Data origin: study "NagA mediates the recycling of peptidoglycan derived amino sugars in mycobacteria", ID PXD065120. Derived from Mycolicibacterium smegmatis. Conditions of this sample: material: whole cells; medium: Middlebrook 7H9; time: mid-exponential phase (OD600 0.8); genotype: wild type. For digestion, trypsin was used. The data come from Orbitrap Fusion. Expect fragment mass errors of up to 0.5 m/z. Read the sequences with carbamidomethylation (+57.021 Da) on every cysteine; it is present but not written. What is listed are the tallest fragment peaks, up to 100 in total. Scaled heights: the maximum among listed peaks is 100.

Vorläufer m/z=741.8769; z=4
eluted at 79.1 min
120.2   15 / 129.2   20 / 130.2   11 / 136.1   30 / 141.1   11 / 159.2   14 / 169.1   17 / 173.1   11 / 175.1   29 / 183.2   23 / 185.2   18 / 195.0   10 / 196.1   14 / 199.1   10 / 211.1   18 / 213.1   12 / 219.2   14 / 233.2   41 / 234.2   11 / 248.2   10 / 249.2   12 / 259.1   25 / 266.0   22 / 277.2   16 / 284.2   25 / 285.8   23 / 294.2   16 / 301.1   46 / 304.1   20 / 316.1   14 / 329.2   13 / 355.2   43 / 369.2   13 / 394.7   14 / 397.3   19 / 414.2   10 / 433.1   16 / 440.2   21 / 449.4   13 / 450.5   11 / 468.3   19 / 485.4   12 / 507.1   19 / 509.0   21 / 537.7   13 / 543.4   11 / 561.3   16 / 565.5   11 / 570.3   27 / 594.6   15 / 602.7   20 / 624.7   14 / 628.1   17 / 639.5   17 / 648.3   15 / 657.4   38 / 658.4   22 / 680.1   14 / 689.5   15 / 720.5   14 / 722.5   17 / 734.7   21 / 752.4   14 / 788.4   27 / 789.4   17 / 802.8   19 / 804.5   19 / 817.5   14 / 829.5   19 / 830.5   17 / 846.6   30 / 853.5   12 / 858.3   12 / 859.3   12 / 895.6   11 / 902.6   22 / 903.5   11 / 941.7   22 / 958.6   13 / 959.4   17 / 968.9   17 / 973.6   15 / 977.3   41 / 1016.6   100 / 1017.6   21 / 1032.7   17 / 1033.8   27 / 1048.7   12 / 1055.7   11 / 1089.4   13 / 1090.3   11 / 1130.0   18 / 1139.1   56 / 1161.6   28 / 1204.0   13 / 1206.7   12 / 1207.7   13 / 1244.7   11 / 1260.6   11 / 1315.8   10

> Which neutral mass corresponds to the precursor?
A neutral mass of 2963.478 Da follows from (m/z − 1.00728) × 4.

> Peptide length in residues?
Peptide length = 25 residues.

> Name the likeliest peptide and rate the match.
{"FIYHKPLLAGDQLHAVMEIMSHEER": "almost certain, 99%"}

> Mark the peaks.
136.1 -> imm(Y); 175.1 -> y1; 233.2 -> a2; 285.8 -> y4 2+; 304.1 -> y2; 543.4 -> b4-H2O; 561.3 -> b4; 570.3 -> y4; 657.4 -> y5; 689.5 -> b5 or y18 3+; 788.4 -> y6; 789.4 -> y6 iso1; 817.5 -> b14 2+; 846.6 -> y14-H2O 2+; 902.6 -> b16 2+; 941.7 -> y16 2+; 977.3 -> y17 2+; 1032.7 -> b18 2+; 1033.8 -> y18 2+; 1055.7 -> a9; 1089.4 -> b19 2+; 1161.6 -> y9; 1260.6 -> y10

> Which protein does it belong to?
UPF0336 protein MSMEI_1304 (MSMEI_1304, I7FFY1), residues 91 to 115.